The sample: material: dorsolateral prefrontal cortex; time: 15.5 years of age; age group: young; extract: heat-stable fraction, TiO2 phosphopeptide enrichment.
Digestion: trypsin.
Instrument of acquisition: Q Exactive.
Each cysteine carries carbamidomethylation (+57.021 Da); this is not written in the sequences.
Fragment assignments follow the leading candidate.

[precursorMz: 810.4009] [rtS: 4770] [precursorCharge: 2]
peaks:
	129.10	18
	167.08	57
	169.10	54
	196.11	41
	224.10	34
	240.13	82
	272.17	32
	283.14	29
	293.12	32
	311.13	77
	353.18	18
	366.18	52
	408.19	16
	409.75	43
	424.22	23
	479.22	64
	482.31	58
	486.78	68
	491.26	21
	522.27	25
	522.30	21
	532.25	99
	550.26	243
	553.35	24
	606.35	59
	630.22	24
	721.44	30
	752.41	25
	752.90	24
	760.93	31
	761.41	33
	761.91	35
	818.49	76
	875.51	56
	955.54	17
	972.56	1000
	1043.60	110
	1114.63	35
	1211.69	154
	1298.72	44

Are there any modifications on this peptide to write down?
Yes. The peptide carries the following: phosphorylation on S2.

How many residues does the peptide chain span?
A total of 17 residues.

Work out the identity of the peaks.
y2 = 272.17 | y4 = 482.31 | y5 = 553.35 | y7 = 721.44 | y8 = 818.49 | y8++ = 409.75 | y9 = 875.51 | y10 = 972.56 | y10++ = 486.78 | y11 = 1043.60 | y12 = 1114.63 | y13 = 1211.69 | y13++ = 606.35 | y14 = 1298.72 | y10-NH3 = 955.54 | b3-H3PO4 = 224.10 | b4-H3PO4 = 311.13 | b5-H3PO4 = 408.19 | b6-H3PO4 = 479.22 | b7-H3PO4 = 550.26 | b7-H2O = 630.22 | precursor-H3PO4++ = 761.41 | int. PA = 169.10 | int. PAA = 240.13 | int. PSPA = 353.18 | int. PSPAA = 424.22 | int. PAAPGP = 491.26 | precursor-H3PO4++ isotope = 761.91

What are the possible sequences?
GS(+79.97)PSPAAPGPPAAPLPR
How sure: 90%
Alternatives: GSPS(+79.97)PAAPGPPAAPLPR (10%)
The peaks do not settle the modification site.

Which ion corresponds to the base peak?
m/z 972.56: y10, the last 10 residues (PGPPAAPLPR), charge 1+.

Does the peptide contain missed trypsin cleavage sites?
Count: 0.

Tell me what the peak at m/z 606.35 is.
At m/z 606.35: y13++, corresponding to the last 13 residues (PAAPGPPAAPLPR), charge 2+.

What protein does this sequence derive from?
Capping protein, Arp2/3 and myosin-I linker protein 2 (CARMIL2, A0A1D5QSG7, Macaca mulatta), residues 991 to 1007.